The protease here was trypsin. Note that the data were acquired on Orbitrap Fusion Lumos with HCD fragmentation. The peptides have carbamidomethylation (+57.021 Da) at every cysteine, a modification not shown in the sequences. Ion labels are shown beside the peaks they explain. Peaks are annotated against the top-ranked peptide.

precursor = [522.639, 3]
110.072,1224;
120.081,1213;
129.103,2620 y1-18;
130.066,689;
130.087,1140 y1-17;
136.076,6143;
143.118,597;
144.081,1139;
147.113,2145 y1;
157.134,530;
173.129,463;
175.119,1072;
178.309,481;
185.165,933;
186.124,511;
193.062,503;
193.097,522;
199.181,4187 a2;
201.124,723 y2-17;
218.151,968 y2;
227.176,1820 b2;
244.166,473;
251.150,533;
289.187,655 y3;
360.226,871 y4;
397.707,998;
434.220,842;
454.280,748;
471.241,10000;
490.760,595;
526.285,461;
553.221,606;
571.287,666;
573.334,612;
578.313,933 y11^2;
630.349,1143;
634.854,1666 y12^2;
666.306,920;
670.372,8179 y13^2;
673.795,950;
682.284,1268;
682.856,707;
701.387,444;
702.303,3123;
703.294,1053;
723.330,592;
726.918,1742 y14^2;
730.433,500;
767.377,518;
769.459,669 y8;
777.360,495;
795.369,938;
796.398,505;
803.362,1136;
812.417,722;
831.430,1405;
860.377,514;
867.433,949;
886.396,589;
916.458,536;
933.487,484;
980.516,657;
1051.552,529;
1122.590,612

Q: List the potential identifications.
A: LLAIDRDPQAIAAAK
Posterior probability: 99%

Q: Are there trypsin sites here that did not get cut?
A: 1 found, after R6.